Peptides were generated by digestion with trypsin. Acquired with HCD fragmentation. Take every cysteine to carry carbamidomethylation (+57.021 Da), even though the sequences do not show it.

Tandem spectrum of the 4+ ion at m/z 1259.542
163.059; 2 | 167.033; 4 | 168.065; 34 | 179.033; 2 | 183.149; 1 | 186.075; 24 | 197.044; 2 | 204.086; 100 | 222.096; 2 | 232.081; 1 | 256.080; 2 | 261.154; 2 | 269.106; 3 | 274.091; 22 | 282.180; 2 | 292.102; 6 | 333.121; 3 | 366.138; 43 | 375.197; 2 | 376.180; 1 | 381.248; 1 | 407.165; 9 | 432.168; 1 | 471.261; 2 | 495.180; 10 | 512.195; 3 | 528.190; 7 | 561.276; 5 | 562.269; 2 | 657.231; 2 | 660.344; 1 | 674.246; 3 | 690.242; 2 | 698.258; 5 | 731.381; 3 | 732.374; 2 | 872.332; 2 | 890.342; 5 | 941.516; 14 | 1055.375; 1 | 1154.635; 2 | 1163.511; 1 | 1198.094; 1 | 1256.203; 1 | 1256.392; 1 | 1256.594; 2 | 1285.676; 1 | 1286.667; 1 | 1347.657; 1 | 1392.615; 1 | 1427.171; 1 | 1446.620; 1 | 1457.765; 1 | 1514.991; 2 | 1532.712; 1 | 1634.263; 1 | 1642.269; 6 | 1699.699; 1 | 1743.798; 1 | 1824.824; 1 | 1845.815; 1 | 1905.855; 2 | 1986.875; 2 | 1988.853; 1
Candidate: MHYDQSQPPYYNVTAMNVPIAVWNGGK, glycosylated (about 1955 Da of glycan, composition uncertain)
How sure: strong
Observed mass: 5034.139 Da
Fragment assignments:
261.154: y3
375.197: y4
561.276: y5
660.344: y6
731.381: y7
941.516: y9
471.261: y9^2
1154.635: y11
1285.676: y12
269.106: b2
432.168: b3
890.342: b7
872.332: b7-H2O
168.065: HexNAc-2H2O
186.075: HexNAc-H2O
204.086: HexNAc
274.091: NeuAc-H2O
292.102: NeuAc
366.138: HexHexNAc
528.190: Hex2HexNAc
657.231: HexHexNAcNeuAc
1642.269: Y1^2
1743.798: Y2^2
1824.824: Y3^2
1905.855: Y4^2
1986.875: Y5^2
282.180: int(PIA)
381.248: int(VPIA)